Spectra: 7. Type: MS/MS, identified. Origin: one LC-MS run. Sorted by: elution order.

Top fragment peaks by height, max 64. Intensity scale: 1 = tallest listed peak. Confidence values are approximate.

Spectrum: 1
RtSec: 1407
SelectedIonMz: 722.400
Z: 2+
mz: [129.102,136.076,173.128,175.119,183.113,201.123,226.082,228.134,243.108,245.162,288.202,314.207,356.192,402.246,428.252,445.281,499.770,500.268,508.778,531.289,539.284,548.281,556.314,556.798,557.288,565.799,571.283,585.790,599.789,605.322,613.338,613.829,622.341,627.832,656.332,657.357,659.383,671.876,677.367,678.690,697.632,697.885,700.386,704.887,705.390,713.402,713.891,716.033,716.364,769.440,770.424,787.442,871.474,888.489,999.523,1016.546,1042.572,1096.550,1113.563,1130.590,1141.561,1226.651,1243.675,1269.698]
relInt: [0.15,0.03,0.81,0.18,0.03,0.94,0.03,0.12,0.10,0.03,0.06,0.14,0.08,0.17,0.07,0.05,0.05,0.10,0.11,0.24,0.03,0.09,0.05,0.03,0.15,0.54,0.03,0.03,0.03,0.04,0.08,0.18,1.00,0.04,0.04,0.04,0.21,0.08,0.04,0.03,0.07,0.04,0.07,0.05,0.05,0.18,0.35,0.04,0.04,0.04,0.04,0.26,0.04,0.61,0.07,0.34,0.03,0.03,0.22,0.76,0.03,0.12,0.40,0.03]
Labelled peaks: {"y1": 175.119, "y2": 288.202, "y3": 402.246, "y4": 531.289, "y5": 659.383, "y6": 787.442, "y7": 888.489, "y8": 1016.546, "y8^2": 508.778, "y9": 1130.590, "y9^2": 565.799, "y10": 1243.675, "y10^2": 622.341, "y11^2": 671.876, "b2": 201.123, "b3": 314.207, "b4": 428.252, "b5": 556.314, "b6": 657.357, "y8-NH3": 999.523, "y8-H2O^2": 499.770, "y8-NH3^2": 500.268, "y9-NH3": 1113.563, "y9-H2O^2": 556.798, "y9-NH3^2": 557.288, "y10-NH3": 1226.651, "y10-H2O^2": 613.338, "y10-NH3^2": 613.829, "b2-H2O": 183.113, "b5-NH3": 539.284, "a2": 173.128, "precursor-NH3^2": 713.891, "int(IN)": 228.134, "int(NQ)": 243.108, "int(INQ)": 356.192}
Top candidate: TVINQTQKENLR
Confidence: 0.99
Chemical formula: C60H106N20O21
Matched intensity: 86%
Bond coverage: 11 of 11
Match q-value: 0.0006
Source protein: Large ribosomal subunit protein uL29 (RPL35, P42766)
Precursor neutral mass: 1442.785 Da
Order taken from the database: none

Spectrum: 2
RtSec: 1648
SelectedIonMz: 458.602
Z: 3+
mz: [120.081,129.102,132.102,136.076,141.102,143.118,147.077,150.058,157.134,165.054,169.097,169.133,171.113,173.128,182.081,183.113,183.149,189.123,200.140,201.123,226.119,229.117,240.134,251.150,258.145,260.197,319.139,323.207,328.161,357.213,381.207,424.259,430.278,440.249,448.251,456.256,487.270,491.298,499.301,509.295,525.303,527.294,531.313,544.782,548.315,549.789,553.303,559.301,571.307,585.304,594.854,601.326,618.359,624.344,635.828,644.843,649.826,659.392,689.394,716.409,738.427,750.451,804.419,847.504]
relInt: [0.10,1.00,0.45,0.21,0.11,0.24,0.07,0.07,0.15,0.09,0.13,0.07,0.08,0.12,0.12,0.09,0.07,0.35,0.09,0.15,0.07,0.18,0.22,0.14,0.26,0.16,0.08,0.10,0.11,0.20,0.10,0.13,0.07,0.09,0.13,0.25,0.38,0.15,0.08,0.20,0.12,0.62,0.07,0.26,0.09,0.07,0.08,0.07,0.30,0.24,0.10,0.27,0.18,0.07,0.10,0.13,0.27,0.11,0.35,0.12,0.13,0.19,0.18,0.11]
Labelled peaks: {"y1": 132.102, "y2": 189.123, "y4": 357.213, "y6": 525.303, "y8": 750.451, "y9": 847.504, "y9^2": 424.259, "b2": 200.140, "b6": 456.256, "b7": 527.294, "b8": 624.344, "b12^2": 509.295, "y2-H2O": 171.113, "b2-NH3": 183.113, "a7": 499.301, "int(PAG)": 226.119, "int(AAP)": 240.134, "int(PPK)": 323.207, "int(PPKPA)": 491.298}
Top candidate: KAAGGAAPPKPAPAGL
Confidence: 0.99
Chemical formula: C62H104N18O17
Matched intensity: 32%
Bond coverage: 8 of 15
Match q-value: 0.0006
Source protein: Dolichyl-diphosphooligosaccharide--protein glycosyltransferase subunit STT3B (STT3B, Q8TCJ2)
Precursor neutral mass: 1372.784 Da
Order taken from the database: K1-A2, A3-A6, P9-K10, P11-A12, P13-A14

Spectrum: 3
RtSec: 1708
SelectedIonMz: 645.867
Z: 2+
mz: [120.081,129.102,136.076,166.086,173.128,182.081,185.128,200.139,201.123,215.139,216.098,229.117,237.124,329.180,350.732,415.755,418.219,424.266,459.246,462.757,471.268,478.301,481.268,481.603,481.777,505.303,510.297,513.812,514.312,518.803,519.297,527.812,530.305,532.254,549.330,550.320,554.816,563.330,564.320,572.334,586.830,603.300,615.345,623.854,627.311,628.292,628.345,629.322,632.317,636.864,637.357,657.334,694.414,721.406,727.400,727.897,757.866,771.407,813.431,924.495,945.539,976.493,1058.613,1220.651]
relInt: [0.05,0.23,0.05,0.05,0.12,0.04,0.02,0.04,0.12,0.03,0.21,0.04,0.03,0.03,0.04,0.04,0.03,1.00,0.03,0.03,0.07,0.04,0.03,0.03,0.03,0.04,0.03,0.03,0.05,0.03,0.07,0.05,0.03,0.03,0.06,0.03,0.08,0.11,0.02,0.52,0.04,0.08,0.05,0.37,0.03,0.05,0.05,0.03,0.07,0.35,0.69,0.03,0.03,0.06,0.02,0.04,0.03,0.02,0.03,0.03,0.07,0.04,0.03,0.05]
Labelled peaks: {"y1": 166.086, "y2": 237.124, "y4": 478.301, "y7^2": 424.266, "y8^2": 481.777, "b2": 216.098, "b3": 329.180, "b6": 657.334, "b7": 813.431, "b8^2": 471.268, "b9^2": 527.812, "b10^2": 563.330, "y7-NH3^2": 415.755, "y8-NH3": 945.539, "y9-NH3": 1058.613, "y10-NH3^2": 586.830, "b8-NH3": 924.495, "b8-NH3^2": 462.757, "b9-H2O^2": 518.803, "b9-NH3^2": 519.297, "b10-NH3^2": 554.816, "precursor-H2O^2": 636.864, "precursor-NH3^2": 637.357, "int(IA)": 185.128, "int(ID-CO)": 201.123, "int(ID)": 229.117, "imm(F)": 120.081}
Top candidate: TNIDGRRKIAF
Confidence: 0.99
Chemical formula: C56H95N19O16
Matched intensity: 57%
Bond coverage: 8 of 10
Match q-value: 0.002
Source protein: Small ribosomal subunit protein uS13 (RPS18, P62269)
Precursor neutral mass: 1289.719 Da
Order taken from the database: T1-N2, G5-R6

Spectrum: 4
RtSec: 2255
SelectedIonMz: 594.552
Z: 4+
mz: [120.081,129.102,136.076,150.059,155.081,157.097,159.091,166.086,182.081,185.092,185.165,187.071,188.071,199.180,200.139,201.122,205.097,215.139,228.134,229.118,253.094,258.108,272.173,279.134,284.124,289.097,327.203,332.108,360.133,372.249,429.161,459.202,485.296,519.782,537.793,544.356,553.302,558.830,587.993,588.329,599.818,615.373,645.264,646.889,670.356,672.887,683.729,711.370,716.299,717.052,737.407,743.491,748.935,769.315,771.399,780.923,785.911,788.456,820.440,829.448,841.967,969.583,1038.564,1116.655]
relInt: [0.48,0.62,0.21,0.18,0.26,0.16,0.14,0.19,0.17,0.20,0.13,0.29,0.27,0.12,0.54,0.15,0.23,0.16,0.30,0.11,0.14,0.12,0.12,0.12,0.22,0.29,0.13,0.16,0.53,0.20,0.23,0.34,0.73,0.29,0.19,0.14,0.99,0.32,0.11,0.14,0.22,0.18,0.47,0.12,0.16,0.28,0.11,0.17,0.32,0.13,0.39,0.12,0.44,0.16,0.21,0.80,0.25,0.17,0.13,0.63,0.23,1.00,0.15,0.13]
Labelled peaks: {"y4": 544.356, "y6": 743.491, "y6^2": 372.249, "y8": 969.583, "y8^2": 485.296, "y9": 1116.655, "y9^2": 558.830, "y10^2": 615.373, "y11^2": 672.887, "y12^2": 737.407, "y13^2": 780.923, "y14^2": 829.448, "y14^3": 553.302, "b2": 289.097, "b3": 360.133, "b4": 459.202, "b6": 645.264, "b7": 716.299, "y3-NH3^2": 200.139, "y14-H2O^2": 820.440, "int(VG-CO)": 129.102, "int(VG)": 157.097, "int(PS)": 185.092, "int(GE)": 187.071, "int(DL-CO)": 201.122, "int(AVG)": 228.134, "int(DL)": 229.118, "int(GEA)": 258.108, "int(SED)": 332.108, "int(PSED)": 429.161, "imm(F)": 120.081}
Top candidate: C[Carbamidomethyl]QAVGEAPSEDLFPEAKQKRL isolated at M+2
Confidence: 0.99
Chemical formula: C102H165N29O34S
Matched intensity: 65%
Bond coverage: 13 of 20
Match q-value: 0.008
Source protein: Suppressor of SWI4 1 homolog (PPAN, Q9NQ55)
Precursor neutral mass: 2374.179 Da (M+2 peak)
Order taken from the database: C1-Q2, G5-E6, P14-E15, A16-K17, Q18-L21

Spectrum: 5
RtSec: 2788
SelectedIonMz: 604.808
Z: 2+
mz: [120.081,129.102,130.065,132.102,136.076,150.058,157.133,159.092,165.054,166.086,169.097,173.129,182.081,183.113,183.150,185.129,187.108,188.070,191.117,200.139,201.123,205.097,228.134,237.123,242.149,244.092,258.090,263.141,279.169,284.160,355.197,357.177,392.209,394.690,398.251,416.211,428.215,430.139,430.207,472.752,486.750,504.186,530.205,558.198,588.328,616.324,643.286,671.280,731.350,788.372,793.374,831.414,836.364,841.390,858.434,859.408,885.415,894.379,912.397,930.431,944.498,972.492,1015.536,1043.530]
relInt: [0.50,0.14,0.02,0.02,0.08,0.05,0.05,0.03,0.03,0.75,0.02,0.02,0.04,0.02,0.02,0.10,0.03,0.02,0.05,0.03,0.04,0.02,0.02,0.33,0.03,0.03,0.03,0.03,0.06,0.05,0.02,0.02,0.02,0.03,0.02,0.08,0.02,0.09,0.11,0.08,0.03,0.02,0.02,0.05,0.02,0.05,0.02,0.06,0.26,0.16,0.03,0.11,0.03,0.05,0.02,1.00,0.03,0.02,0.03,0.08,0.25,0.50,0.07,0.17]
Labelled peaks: {"y1": 166.086, "y2": 237.123, "b3": 242.149, "b4": 398.251, "b6": 616.324, "b7": 731.350, "b8": 788.372, "b8^2": 394.690, "b9": 859.408, "b9^2": 430.207, "b10": 972.492, "b10^2": 486.750, "b11": 1043.530, "b7-H2O^2": 357.177, "b9-H2O": 841.390, "a6": 588.328, "a9": 831.414, "a10": 944.498, "a11": 1015.536, "int(AL-CO)": 157.133, "int(AL)": 185.129, "int(N[Deamidated]GA)": 244.092, "imm(F)": 120.081}
Top candidate: AGLRSMN[Deamidated]GALAF
Confidence: 0.99
Chemical formula: C52H85N15O16S
Matched intensity: 74%
Bond coverage: 8 of 11
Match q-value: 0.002
Source protein: Eukaryotic translation initiation factor 3 subunit B (EIF3B, P55884)
Precursor neutral mass: 1207.601 Da
Order taken from the database: A1-L3, S5-M6

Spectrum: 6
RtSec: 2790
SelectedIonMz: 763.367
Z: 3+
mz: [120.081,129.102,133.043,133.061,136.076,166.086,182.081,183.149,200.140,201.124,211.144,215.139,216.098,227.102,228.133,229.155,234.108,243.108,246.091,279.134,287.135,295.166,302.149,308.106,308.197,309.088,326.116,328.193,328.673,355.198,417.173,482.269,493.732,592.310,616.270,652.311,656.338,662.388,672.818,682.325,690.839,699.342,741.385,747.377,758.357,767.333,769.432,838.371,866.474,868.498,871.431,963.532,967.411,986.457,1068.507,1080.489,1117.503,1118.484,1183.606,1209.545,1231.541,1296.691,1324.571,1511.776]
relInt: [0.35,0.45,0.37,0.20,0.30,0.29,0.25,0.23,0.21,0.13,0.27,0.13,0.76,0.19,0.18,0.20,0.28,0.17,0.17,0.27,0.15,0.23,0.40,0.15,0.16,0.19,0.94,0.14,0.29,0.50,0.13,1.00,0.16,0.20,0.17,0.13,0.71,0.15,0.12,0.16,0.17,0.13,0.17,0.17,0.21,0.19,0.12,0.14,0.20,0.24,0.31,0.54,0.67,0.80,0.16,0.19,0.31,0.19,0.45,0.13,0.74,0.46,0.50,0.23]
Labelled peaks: {"y2": 302.149, "y5": 656.338, "y5^2": 328.673, "y6": 769.432, "y7": 866.474, "y8": 963.532, "y8^2": 482.269, "b6": 652.311, "b7": 767.333, "b8": 838.371, "b9": 967.411, "b10": 1080.489, "b11": 1209.545, "b12": 1324.571, "int(PPI)": 308.197, "int(PEK)": 355.198, "int(PPIPEK)": 662.388}
Top candidate: VHSNDVDAEIEDPPIPEKPW isolated at M+1
Confidence: 0.99
Chemical formula: C102H151N25O35
Matched intensity: 32%
Bond coverage: 11 of 19
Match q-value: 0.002
Source protein: SWI/SNF complex subunit SMARCC1 (SMARCC1, Q92922)
Precursor neutral mass: 2287.079 Da (M+1 peak)
Order taken from the database: V1-V6, P16-K18, P19-W20

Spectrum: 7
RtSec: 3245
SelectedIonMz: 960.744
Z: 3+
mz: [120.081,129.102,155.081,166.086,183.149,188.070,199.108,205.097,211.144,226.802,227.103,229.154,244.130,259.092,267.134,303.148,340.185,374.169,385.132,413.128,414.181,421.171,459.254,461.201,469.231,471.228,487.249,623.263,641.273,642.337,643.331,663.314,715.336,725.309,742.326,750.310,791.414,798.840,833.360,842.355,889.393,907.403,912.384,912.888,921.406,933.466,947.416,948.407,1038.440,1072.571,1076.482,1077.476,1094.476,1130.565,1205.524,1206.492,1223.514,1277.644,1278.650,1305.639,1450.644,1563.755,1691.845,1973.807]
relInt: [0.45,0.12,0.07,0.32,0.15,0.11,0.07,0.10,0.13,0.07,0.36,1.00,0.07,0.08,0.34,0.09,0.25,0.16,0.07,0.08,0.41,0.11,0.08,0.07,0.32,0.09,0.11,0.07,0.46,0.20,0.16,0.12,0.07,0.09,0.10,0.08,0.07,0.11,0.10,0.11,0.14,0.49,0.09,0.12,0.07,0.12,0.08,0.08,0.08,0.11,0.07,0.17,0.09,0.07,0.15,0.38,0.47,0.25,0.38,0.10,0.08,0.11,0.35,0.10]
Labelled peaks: {"y1": 166.086, "y2": 267.134, "y8": 907.403, "y9": 1038.440, "b10": 1094.476, "b11": 1223.514, "b13^2": 725.309, "b14^2": 798.840, "b15^2": 842.355, "y4-H2O": 421.171, "y8-H2O": 889.393, "b9-H2O": 947.416, "b9-NH3": 948.407, "b11-NH3": 1206.492, "b15-H2O^2": 833.360, "b17-H2O^2": 912.384, "b17-NH3^2": 912.888, "int(PLE)": 340.185, "int(PEF)": 374.169, "int(PEFS)": 461.201, "int(PLEE)": 469.231, "int(MPLE)": 471.228, "int(PLEEGD)": 641.273, "imm(F)": 120.081}
Top candidate: QIAHLGDDDEEPEFSSAMPLEEGDTF isolated at M+1
Confidence: 0.90
Chemical formula: C123H179N29O49S
Matched intensity: 45%
Bond coverage: 9 of 25
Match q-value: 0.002
Source protein: Splicing factor 3B subunit 3 (SF3B3, Q15393)
Precursor neutral mass: 2879.210 Da (M+1 peak)
Order taken from the database: Q1-E10, P12-E13, S16-A17, P19-D24

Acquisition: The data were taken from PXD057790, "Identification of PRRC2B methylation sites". Biological source: Homo sapiens. The protease used was chymotrypsin. Instrument: Q Exactive; fragmentation: HCD.